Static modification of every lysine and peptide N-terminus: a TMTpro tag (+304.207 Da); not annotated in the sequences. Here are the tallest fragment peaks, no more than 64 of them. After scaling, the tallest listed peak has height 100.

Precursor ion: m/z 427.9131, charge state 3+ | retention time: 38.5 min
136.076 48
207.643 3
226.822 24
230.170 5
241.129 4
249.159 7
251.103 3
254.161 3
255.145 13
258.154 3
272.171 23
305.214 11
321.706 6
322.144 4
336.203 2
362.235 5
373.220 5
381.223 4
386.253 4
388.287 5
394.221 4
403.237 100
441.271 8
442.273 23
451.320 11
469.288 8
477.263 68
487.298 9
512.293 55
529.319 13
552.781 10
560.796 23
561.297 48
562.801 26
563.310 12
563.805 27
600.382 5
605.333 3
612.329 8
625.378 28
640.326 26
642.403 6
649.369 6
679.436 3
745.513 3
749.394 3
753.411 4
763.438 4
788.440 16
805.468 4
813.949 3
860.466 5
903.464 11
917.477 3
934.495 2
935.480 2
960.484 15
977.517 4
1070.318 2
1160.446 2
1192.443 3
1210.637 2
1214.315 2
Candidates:
* GDYLTRPR 0.99
Formula: C50[13C]7H93N15[15N]2O16; Monoisotopic mass: 1280.7162 Da; Share of listed intensity explained: 56%; Cleavages seen: 5 of 7; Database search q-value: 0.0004; Organism: Bdellovibrio bacteriovorus; Residues the ladder does not order: T5-R6, P7-R8
Fragment assignments: 136.076 immonium Y, 254.161 y2-18, 255.145 y2-17, 258.154 internal TR, 272.171 y2, 305.214 tag ion, 321.706 y5^2+, 362.235 b1, 403.237 y6^2+, 477.263 b2, 512.293 y4-17, 529.319 y4, 612.329 a3, 625.378 y5-17, 640.326 b3, 642.403 y5, 753.411 b4, 788.440 y6-17, 805.468 y6, 903.464 y7-17

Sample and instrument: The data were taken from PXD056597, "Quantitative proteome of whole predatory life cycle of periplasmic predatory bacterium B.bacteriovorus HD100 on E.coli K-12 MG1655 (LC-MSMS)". Source organism: Bdellovibrio bacteriovorus HD100. The sample: strain: HD100 and K-12 MG1655; material: cell pellet; genotype: wild type; medium: Ca/HEPES buffer. Proteins were cut into peptides with trypsin. Instrument used: Orbitrap Fusion Lumos.